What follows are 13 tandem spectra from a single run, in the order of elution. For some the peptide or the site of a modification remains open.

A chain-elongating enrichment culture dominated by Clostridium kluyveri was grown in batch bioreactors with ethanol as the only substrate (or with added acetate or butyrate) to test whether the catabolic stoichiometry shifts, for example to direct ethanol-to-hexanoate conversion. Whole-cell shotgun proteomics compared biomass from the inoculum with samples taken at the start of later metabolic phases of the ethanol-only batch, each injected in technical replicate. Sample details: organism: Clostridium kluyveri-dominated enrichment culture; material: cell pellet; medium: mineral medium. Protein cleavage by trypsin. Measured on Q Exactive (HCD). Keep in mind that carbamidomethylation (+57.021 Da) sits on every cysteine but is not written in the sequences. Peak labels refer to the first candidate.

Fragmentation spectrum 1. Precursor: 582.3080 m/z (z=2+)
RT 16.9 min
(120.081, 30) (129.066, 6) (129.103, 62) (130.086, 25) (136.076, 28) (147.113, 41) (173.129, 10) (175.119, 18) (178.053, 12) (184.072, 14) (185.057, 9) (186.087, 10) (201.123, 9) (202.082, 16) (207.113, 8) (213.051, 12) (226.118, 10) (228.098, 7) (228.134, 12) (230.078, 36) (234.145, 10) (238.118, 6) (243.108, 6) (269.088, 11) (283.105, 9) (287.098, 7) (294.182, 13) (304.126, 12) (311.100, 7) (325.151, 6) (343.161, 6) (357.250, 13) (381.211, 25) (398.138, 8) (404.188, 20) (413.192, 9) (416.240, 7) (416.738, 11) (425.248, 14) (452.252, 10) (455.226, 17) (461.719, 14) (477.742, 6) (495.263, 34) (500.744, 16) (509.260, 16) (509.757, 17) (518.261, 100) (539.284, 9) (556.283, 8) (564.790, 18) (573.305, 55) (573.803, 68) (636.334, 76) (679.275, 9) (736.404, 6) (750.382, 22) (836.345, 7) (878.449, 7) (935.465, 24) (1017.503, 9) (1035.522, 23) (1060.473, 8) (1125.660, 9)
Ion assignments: nothing assigned
Putative peptide: unassigned

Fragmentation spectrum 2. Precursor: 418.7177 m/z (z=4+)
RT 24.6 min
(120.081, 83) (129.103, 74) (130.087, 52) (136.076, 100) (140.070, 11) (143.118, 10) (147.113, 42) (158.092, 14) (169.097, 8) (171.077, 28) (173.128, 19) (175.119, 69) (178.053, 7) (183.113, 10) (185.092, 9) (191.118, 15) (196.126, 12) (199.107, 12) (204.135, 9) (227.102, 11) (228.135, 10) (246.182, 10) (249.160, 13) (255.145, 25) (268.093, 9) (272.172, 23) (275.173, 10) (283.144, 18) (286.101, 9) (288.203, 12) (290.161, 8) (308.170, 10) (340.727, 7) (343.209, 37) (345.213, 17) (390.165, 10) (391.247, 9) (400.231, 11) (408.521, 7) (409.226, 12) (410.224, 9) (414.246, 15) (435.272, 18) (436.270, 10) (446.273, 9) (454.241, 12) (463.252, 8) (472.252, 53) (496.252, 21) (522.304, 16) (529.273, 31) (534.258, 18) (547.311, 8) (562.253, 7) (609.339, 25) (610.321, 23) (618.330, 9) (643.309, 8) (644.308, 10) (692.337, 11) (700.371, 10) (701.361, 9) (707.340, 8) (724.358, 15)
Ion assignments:
147.113: y1 +K
246.182: y2 +V
173.128: y3++ +V
547.311: y5 +DS
283.144: y7+++ +YH
496.252: y12+++
436.270: b4
129.103: y1-H2O
130.087: y1-NH3
169.097: b2-NH3
308.170: int. GIH
390.165: int. PEY
136.076: Y immonium
Putative peptide: KGIHPEYYHDSVVK
Match probability: 80%

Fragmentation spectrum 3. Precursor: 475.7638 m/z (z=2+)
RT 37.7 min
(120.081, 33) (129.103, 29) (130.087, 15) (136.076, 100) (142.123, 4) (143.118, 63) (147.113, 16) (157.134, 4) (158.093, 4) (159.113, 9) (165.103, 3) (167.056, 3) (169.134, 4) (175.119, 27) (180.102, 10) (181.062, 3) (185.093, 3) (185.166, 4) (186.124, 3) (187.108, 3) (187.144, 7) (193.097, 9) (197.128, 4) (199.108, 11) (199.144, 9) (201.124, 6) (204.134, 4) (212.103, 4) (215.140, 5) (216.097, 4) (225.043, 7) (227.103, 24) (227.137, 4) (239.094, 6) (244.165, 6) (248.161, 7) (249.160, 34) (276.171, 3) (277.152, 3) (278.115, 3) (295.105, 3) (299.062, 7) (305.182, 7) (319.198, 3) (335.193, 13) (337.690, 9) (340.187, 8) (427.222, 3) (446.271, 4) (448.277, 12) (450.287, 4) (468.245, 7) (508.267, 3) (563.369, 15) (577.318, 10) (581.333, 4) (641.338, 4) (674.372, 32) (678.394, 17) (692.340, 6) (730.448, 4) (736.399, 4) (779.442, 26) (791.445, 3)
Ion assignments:
147.113: y1 +K
248.161: y2 +T
335.193: y3 +S
448.277: y4 +I
577.318: y5 +E
674.372: y6 +P
337.690: y6++
277.152: b2 +LY
129.103: y1-H2O
130.087: y1-NH3
249.160: a2
340.187: int. PEI
427.222: int. PEIS
136.076: Y immonium
Putative peptide: LYPEISTK
Match probability: 95%

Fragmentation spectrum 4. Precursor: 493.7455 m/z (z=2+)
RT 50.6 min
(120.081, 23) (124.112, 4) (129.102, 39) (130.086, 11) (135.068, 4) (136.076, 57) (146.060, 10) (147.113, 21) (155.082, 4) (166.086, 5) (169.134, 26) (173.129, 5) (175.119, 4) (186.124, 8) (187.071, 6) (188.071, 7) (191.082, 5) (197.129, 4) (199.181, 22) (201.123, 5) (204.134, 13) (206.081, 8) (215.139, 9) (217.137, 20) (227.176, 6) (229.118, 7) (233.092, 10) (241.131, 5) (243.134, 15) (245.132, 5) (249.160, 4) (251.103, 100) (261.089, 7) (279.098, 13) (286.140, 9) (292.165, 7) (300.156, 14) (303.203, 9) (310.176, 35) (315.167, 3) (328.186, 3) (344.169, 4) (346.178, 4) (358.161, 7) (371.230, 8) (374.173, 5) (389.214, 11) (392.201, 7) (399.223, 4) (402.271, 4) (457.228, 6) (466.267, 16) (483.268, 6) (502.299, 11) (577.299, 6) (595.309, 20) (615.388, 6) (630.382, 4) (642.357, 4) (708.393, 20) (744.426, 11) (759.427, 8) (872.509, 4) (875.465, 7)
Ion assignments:
147.113: y1 +K
310.176: y2 +Y
466.267: y4 +GV
595.309: y5 +E
708.393: y6 +I
279.098: b2 +DY
129.102: y1-H2O
130.086: y1-NH3
292.165: y2-H2O
577.299: y5-H2O
261.089: b2-H2O
374.173: b3-H2O
251.103: a2
187.071: int. EG
215.139: int. IE-CO
243.134: int. IE
286.140: int. EGV
300.156: int. IEG
399.223: int. IEGV
136.076: Y immonium
Putative peptide: DYIEGVYK
Match probability: 90%

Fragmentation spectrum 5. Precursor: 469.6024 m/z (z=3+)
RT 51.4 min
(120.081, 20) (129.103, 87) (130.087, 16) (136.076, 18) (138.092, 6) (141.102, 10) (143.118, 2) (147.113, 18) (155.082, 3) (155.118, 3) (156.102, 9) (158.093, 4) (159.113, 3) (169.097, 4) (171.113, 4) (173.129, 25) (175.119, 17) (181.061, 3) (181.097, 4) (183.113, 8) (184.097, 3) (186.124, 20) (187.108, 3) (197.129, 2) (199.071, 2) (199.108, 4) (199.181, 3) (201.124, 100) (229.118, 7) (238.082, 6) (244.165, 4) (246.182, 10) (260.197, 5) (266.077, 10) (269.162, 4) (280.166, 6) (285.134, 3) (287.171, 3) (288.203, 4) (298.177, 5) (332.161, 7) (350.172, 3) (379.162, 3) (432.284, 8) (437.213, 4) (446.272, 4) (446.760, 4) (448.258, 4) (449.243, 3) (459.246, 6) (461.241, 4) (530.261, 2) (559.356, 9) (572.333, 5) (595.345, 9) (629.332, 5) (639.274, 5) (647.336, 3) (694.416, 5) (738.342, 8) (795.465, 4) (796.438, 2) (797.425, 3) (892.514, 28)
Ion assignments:
147.113: y1 +K
246.182: y2 +V
173.129: y3++ +V
432.284: y4 +S
129.103: b2++ +KK
186.124: b3++ +N
287.171: b5++ +TT
130.087: y1-NH3
459.246: y9-H2O++
Putative peptide: KKNTTSLSDSVVK
Match probability: 55%

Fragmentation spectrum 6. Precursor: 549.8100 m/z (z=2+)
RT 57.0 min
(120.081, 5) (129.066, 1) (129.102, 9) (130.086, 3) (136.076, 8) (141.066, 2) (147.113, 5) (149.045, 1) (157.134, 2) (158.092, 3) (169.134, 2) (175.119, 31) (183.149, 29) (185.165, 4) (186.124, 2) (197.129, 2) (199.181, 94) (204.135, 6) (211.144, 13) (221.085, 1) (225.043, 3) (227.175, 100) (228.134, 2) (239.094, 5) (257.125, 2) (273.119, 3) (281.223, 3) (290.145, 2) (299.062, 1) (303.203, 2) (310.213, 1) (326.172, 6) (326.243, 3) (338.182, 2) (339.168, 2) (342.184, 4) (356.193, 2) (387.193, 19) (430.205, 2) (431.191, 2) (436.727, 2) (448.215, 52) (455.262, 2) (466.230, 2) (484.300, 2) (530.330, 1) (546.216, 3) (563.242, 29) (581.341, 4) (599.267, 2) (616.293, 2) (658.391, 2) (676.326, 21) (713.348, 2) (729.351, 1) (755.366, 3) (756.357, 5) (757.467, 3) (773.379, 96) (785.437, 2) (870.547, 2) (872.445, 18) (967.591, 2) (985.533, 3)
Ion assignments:
175.119: y1 +R
290.145: y2 +D
448.215: y4 +GT
563.242: y5 +D
676.326: y6 +L
773.379: y7 +P
387.193: y7++
872.445: y8 +V
436.727: y8++
985.533: y9 +L
227.175: b2 +IL
326.243: b3 +V
158.092: y1-NH3
273.119: y2-NH3
430.205: y4-H2O
431.191: y4-NH3
546.216: y5-NH3
755.366: y7-H2O
756.357: y7-NH3
199.181: a2
169.134: int. VP-CO
183.149: int. PL-CO
197.129: int. VP
211.144: int. PL
310.213: int. LVP
326.172: int. PLD
599.267: int. PLDGTD
Putative peptide: ILVPLDGTDR
Match probability: 99%

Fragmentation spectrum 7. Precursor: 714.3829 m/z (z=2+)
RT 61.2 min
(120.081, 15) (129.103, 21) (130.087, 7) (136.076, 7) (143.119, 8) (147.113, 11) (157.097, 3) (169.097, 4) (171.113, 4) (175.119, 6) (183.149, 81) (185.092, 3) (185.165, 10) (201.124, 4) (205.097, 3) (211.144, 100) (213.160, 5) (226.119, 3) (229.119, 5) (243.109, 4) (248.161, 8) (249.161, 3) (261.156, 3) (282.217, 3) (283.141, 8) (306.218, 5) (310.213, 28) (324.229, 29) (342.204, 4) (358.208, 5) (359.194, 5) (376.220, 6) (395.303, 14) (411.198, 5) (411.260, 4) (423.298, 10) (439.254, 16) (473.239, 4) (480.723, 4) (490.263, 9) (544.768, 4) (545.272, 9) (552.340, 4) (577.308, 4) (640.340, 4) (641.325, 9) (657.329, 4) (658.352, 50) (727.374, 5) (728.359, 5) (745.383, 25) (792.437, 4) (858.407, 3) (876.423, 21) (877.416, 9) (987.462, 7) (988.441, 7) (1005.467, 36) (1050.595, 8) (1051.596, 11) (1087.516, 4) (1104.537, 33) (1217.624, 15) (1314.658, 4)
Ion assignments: nothing assigned
Putative peptide: none found

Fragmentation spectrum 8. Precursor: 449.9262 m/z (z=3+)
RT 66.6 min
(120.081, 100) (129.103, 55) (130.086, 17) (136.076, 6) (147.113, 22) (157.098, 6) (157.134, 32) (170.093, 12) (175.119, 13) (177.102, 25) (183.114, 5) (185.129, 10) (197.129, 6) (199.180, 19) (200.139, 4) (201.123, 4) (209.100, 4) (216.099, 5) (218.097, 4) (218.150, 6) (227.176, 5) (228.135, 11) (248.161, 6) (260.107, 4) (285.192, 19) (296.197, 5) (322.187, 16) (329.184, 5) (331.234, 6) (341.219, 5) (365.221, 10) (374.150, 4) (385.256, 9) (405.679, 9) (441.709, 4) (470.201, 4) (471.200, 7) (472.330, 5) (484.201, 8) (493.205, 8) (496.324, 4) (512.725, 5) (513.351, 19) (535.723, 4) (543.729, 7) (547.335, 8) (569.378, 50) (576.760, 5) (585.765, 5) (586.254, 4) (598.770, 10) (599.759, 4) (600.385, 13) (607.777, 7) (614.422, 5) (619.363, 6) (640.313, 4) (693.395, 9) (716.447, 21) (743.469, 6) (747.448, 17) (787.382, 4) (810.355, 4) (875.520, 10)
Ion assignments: nothing assigned
Putative peptide: unidentified

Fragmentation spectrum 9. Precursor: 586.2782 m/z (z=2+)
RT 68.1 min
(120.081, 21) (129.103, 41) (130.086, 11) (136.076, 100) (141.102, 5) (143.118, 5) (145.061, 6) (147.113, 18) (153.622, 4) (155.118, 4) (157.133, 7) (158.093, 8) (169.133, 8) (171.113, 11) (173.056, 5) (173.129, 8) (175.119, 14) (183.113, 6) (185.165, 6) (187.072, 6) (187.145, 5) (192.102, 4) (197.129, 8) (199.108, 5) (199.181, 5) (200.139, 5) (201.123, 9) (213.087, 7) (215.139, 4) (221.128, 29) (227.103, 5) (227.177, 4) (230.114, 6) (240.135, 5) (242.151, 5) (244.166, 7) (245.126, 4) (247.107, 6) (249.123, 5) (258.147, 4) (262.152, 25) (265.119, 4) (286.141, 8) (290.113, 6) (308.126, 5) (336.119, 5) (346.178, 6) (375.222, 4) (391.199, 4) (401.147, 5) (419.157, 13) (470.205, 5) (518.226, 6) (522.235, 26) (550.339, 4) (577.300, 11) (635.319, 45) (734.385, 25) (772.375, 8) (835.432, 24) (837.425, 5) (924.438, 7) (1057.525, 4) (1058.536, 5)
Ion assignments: nothing assigned
Putative peptide: no peptide assigned

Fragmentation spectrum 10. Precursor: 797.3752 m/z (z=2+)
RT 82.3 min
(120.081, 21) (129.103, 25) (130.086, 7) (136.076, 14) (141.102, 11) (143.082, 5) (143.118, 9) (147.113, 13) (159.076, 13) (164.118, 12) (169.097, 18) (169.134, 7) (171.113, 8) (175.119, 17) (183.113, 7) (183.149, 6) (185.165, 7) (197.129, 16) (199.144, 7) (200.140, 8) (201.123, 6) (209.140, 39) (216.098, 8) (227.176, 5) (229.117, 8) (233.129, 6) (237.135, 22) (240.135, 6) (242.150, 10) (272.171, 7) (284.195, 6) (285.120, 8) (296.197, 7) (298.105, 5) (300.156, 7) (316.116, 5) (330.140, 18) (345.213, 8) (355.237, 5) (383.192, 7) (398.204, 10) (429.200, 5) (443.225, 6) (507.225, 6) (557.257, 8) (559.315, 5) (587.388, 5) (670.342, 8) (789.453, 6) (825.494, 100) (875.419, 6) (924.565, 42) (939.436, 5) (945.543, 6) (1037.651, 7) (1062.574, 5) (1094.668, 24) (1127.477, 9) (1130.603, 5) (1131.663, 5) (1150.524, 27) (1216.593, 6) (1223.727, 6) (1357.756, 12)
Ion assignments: nothing assigned
Putative peptide: no reliable match

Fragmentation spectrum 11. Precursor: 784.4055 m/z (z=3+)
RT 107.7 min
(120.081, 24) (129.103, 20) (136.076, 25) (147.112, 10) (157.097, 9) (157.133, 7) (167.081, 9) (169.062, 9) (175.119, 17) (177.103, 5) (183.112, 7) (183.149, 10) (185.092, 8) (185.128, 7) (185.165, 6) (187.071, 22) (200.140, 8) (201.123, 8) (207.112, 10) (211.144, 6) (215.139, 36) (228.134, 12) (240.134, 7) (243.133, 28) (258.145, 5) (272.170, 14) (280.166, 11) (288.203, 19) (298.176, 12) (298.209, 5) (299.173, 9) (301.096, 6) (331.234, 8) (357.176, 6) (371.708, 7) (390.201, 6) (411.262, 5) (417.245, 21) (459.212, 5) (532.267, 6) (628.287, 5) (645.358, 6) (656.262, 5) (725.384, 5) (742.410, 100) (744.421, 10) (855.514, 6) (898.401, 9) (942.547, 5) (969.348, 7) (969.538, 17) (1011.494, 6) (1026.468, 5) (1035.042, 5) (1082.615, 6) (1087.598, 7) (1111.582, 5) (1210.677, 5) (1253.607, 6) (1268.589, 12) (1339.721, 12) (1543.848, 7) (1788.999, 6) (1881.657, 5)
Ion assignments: nothing assigned
Putative peptide: not identified

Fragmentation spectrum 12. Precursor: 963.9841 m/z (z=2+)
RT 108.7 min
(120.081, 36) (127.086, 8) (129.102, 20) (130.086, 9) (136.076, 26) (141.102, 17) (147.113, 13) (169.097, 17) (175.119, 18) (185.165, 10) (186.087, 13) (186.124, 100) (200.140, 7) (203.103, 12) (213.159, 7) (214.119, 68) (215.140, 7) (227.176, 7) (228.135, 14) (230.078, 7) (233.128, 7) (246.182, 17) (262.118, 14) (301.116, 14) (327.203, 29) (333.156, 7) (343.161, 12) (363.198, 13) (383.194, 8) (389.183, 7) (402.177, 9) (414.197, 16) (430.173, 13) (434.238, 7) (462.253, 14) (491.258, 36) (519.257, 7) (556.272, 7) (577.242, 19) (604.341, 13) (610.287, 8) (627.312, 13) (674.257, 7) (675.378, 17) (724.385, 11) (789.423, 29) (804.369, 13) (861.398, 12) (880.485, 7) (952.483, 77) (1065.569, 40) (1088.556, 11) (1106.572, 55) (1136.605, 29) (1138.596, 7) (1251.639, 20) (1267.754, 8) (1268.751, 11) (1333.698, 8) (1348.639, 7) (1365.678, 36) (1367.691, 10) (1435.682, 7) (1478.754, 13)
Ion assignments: nothing assigned
Putative peptide: unidentified

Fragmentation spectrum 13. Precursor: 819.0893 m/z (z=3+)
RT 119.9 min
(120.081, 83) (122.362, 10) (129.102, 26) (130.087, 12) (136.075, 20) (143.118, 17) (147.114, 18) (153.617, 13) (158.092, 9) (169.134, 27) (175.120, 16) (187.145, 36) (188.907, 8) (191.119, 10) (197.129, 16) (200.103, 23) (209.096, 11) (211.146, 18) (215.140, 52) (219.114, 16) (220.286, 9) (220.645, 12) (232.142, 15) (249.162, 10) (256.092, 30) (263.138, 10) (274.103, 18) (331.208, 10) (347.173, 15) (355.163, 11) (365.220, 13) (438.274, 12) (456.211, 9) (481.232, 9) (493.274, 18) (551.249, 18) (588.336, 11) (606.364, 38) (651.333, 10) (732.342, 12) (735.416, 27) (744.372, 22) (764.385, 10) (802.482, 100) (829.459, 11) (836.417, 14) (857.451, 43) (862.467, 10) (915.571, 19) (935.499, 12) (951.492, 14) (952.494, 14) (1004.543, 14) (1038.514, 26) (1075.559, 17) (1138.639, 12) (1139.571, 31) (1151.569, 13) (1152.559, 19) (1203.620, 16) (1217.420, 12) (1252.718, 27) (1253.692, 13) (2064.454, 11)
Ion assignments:
175.120: y1 +R
232.142: y2 +G
331.208: y3 +V
735.416: y7
951.492: y9 +TD
1038.514: y10 +S
1139.571: y11 +T
744.372: b6
857.451: b7 +I
1075.559: b9 +FA
1203.620: b10 +Q
158.092: y1-NH3
829.459: a7
256.092: int. TDG-H2O
274.103: int. TDG
347.173: int. FAQ
120.081: F immonium
952.494: y9 13C
Putative peptide: REDFPVIFAQLTSTDGSFLVGR
Match probability: 99%